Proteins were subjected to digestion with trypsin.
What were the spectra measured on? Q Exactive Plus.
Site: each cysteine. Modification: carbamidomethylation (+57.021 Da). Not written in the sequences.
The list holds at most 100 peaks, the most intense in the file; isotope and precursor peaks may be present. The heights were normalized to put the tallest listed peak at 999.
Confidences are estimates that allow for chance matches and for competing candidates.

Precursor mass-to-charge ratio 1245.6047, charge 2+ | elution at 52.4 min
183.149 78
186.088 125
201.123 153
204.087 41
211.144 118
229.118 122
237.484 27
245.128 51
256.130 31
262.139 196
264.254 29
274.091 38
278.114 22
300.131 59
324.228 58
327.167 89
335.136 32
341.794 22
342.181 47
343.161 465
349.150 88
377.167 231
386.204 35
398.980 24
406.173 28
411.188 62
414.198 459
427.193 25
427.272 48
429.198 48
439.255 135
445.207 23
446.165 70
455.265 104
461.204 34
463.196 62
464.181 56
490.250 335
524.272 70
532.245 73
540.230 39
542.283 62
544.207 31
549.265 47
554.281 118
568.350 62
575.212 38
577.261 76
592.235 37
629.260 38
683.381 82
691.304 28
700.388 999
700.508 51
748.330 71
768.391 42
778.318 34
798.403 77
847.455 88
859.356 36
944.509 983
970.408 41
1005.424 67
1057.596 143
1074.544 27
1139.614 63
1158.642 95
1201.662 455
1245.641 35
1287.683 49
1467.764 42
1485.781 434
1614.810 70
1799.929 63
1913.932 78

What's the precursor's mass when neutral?
(m/z − 1.00728) × 2 = 2489.195 Da.

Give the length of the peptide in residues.
The peptide has 22 residues.

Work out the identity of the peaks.
y2+ = 262.139, y3+ = 377.167, y4+ = 490.250, y6+ = 700.388, y7+ = 847.455, y8+ = 944.509, y9+ = 1057.596, y10+ = 1158.642, y11+ = 1287.683, y13+ = 1485.781, y17+ = 1913.932, b2+ = 229.118, b3+ = 343.161, b4+ = 414.198, b5+ = 577.261, b6+ = 691.304, b7+ = 748.330, b9+ = 1005.424, y13-H2O+ = 1467.764, b8-NH3+ = 859.356, a2+ = 201.123, a4+ = 386.204, a5+ = 549.265, LP-CO internal = 183.149, NA internal = 186.088, LP internal = 211.144, PF internal = 245.128, YN internal = 278.114, NGQ internal = 300.131, PII internal = 324.228, YNG internal = 335.136, PFP internal = 342.181, NAY internal = 349.150, AYNG internal = 406.173, PTET internal = 429.198, PIID internal = 439.255, LPFP internal = 455.265, NAYN internal = 463.196, PTETL internal = 542.283, PIIDD internal = 554.281, PFPII internal = 568.350

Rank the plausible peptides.
DINAYNGQEPTETLPFPIIDDK (prob. 99%)

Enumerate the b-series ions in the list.
b2, b3, b4, b5, b6, b7 and b9.

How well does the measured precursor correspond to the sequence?
Theory gives m/z 1245.6054; the error is then -0.5 ppm.

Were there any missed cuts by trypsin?
None.

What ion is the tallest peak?
m/z 700.388 is identified as y6+, representing the last 6 residues (PIIDDK), charge 1+.